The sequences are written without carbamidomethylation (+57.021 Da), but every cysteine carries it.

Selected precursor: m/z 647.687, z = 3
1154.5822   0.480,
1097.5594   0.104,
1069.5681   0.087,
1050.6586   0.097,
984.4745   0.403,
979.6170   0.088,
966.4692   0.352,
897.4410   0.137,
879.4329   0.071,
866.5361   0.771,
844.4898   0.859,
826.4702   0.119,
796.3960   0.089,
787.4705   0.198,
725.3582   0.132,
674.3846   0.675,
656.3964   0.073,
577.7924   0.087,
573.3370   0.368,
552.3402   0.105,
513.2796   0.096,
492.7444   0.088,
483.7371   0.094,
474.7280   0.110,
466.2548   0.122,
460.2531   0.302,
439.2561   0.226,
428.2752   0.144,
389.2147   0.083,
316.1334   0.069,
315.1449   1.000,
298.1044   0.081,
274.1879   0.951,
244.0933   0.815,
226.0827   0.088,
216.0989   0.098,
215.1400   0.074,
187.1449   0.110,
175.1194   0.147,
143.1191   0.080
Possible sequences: {"DQLRPDATSLGLTIADVR": "near certain"}
Formula: C82H141N25O29
Intensity explained: 69%
Bonds covered: 14 of 17
Protein: Protein HflC (hflC, Q57CB2)
Position in protein: 154-171
Species: Brucella abortus
Order taken from the database: D1-Q2, L3-R4, P5-D6
Explained peaks:
1154.5822   0.480 "b11",
1097.5594   0.104 "b10",
1069.5681   0.087 "a10",
1050.6586   0.097 "?",
984.4745   0.403 "b9",
979.6170   0.088 "?",
966.4692   0.352 "b9-H2O",
897.4410   0.137 "b8",
879.4329   0.071 "b8-H2O",
866.5361   0.771 "?",
844.4898   0.859 "y8",
826.4702   0.119 "?",
796.3960   0.089 "b7",
787.4705   0.198 "y7",
725.3582   0.132 "b6",
674.3846   0.675 "y6",
656.3964   0.073 "?",
577.7924   0.087 "b11^2",
573.3370   0.368 "y5",
552.3402   0.105 "?",
513.2796   0.096 "b4",
492.7444   0.088 "b9^2",
483.7371   0.094 "b9-H2O^2",
474.7280   0.110 "?",
466.2548   0.122 "?",
460.2531   0.302 "y4",
439.2561   0.226 "?",
428.2752   0.144 "?",
389.2147   0.083 "y3",
316.1334   0.069 "?",
315.1449   1.000 "?",
298.1044   0.081 "?",
274.1879   0.951 "y2",
244.0933   0.815 "b2",
226.0827   0.088 "b2-H2O",
216.0989   0.098 "a2",
215.1400   0.074 "internal-LT",
187.1449   0.110 "internal-LT-CO",
175.1194   0.147 "y1",
143.1191   0.080 "?"
Likely also present: NEALPIIDLPAK [z=2] - y6 (656.3964) | y8 (866.5361) | y9 (979.6170) | y10 (1050.6586)

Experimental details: The sample is from Brucella abortus. Conditions of this sample: strain: 104-M; material: cells. The peptides come from proteins digested with trypsin. Source instrument: Q Exactive.